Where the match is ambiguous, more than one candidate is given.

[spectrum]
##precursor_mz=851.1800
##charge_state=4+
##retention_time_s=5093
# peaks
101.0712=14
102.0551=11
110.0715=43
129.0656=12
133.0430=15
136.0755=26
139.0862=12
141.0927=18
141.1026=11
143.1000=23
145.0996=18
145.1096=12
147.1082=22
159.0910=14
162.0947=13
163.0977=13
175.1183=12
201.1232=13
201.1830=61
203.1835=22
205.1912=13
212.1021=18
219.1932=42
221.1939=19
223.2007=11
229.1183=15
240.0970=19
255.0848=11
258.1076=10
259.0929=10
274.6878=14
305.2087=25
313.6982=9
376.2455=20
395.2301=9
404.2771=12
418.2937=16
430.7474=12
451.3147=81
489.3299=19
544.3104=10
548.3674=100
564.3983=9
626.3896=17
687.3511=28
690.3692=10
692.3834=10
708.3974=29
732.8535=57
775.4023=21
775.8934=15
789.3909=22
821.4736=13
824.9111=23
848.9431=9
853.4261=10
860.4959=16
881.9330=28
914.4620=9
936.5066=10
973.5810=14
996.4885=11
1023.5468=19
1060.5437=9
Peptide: [+304.2054]-AIHYALNC[+57.0215]C[+57.0215]GLAGGVEQFISDIC[+57.0215]PK[+304.2054]
Est. probability: 99%
Modifications: an iTRAQ 8-plex tag on the N-terminus, carbamidomethylation on C8, carbamidomethylation on C9, carbamidomethylation on C23 and an iTRAQ 8-plex tag on K25 | Precursor error: -8.3 ppm | Matched intensity: 59% | Backbone bonds with an ion: 18 of 24 | Protein match: CD9 antigen (CD9, P21926) | Taxon: Homo sapiens | Stretches of unproven order: C8-G10, V15-I19
Peak annotations: 101.0712 = immonium Q, 102.0551 = immonium E, 110.0715 = immonium H, 129.0656 = internal AG, 133.0430 = immonium C(cam), 136.0755 = immonium Y, 201.1232 = internal IS, 229.1183 = internal VE, 240.0970 = internal EQ-H2O, 258.1076 = internal EQ, 274.6878 = y_2²⁺, 305.2087 = whole tag, 313.6982 = b_3²⁺, 376.2455 = b_1, 395.2301 = b_4²⁺, 430.7474 = b_5²⁺, 451.3147 = y_1, 489.3299 = b_2, 544.3104 = b_7²⁺, 548.3674 = y_2, 626.3896 = b_3, 708.3974 = y_3, 732.8535 = b_10²⁺, 789.3909 = b_11²⁺, 821.4736 = y_4, 824.9111 = b_12²⁺, 848.9431 = y_12²⁺, 853.4261 = b_13²⁺, 860.4959 = b_5, 881.9330 = b_14²⁺, 936.5066 = y_5, 973.5810 = b_6, 1023.5468 = y_6

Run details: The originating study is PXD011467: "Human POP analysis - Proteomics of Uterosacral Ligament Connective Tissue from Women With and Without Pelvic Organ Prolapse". The sample analysed here came from Homo sapiens. Recorded for this sample: material: uterosacral ligament connective tissue. The digesting enzyme was trypsin. MS instrument: Q Exactive.